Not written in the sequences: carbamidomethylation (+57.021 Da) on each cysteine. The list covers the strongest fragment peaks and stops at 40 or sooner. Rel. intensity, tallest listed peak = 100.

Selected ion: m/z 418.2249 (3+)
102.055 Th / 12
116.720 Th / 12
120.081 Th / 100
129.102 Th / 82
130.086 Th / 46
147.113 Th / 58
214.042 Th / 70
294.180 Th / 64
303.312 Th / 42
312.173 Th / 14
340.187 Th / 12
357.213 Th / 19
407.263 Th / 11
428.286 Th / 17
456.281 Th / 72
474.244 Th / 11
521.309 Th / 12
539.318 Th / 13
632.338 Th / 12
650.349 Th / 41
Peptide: KLDVM(+15.99)ENIFK, 99%
Modified residues: oxidation on M5
Theoretical neutral mass: 1251.6533 Da
Mass error: -0.4 ppm
Explained intensity: 79%
Bond coverage: 7 of 9
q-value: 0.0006
Protein match: Uncharacterized protein (AWC38_SpisGene21285, A0A2B4RBM7)
Neutral mass: 1251.653 Da
Order not shown by the fragments: K1-D3
Fragment annotation: Imm-E 102.055, Imm-F 120.081, y1-H2O 129.102, y1-NH3 130.086, y1 147.113, y2 294.180, b3-NH3 340.187, b3 357.213, y3 407.263, a4 428.286, b4 456.281, y4 521.309, b5-CH4SO 539.318, y5-H2O 632.338, y5 650.349

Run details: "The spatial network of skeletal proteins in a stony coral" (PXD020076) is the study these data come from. The origin of the sample is Stylophora pistillata. The sample: material: skeleton (cleaned skeletal powder); treatment: BS3 cross-linking; extract: EDTA-soluble skeletal organic matrix. Digest: trypsin. The experiment used Q Exactive HF as its mass spectrometer.